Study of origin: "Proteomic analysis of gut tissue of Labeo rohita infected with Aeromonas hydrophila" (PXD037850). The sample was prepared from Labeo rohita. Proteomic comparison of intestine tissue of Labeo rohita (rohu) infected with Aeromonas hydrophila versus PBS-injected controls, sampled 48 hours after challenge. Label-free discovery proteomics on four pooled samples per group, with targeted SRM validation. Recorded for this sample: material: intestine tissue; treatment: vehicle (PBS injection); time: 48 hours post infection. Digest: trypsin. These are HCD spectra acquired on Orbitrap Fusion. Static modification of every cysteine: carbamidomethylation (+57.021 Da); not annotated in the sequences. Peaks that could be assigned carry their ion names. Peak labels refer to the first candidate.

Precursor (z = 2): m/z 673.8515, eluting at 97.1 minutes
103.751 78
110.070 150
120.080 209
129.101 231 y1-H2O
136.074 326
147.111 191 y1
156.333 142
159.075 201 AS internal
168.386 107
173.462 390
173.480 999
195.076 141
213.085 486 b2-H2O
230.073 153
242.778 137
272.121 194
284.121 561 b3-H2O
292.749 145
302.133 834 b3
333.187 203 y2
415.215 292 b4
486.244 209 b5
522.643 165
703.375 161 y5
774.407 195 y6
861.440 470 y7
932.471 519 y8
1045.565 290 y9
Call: (+42.01)-STALASALQEWK, 0.99
PTMs: acetylation on the N-terminus | Formula: C60H95N15O20 | Error: +0.5 ppm | Explained intensity: 59% | Bonds covered: 7 of 11 | Protein's organism: Labeo rohita | Observed mass: 1345.688 Da | Residues whose order the peaks leave open: S1-A3, L8-E10